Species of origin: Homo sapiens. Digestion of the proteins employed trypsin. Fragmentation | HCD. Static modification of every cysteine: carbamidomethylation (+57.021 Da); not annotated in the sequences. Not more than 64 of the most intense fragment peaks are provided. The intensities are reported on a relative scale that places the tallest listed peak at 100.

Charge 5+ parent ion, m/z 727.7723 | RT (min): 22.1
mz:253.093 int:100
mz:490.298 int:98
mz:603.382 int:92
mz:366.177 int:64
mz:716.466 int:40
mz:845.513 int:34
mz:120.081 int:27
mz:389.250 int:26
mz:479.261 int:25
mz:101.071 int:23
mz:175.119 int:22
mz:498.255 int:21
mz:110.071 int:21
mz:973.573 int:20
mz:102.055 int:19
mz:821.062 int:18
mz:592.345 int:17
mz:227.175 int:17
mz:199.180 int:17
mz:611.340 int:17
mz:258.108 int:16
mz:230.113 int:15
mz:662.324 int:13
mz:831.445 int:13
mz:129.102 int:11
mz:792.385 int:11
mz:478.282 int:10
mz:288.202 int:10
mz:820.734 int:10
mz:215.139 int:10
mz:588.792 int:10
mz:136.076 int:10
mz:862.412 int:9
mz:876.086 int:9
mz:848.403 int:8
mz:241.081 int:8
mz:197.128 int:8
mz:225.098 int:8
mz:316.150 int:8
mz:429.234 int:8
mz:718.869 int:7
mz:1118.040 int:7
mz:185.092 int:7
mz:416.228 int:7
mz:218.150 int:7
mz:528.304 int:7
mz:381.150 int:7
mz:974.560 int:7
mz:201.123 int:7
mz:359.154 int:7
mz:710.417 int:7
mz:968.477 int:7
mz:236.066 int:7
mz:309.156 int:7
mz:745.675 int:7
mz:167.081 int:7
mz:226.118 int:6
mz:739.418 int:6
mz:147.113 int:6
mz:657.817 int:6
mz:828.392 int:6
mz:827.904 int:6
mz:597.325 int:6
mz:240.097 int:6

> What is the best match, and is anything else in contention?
{"DHILLFNDAHFLM[+15.9949]ASLGAHDPQTTQELLTTLR": "very high, 99%"}

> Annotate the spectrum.
101.07: imm(Q)
102.06: imm(E)
110.07: imm(H)
120.08: imm(F)
175.12: y1
197.13: int. LT-H2O
199.18: int. IL-CO
201.12: int. SL
215.14: int. LT
225.10: a2
226.12: int. PQ
227.18: int. IL
230.11: int. QT
240.10: int. QE-H2O
253.09: b2
258.11: int. QE
288.20: y2
359.15: int. TQE
366.18: b3
381.15: int. GAHD
389.25: y3
478.28: y8-H2O++
479.26: b4
490.30: y4
588.79: b10++
592.35: b5
603.38: y5
662.32: b11++
716.47: y6
718.87: b12++
739.42: b6
792.39: b13++
820.73: b22+++
821.06: b22+++ isotope
827.90: b14++
845.51: y7
862.41: b15-H2O++
968.48: b8
973.57: y8
1118.04: b20++

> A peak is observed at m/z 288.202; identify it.
The peak at m/z 288.202 is y2: the last 2 residues (LR), charge 1+.

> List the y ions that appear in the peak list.
y1, y2, y3, y4, y5, y6, y7 and y8.

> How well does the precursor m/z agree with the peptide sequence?
The calculated m/z is 727.7723, so the error is 0.0 ppm.

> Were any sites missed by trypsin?
None present.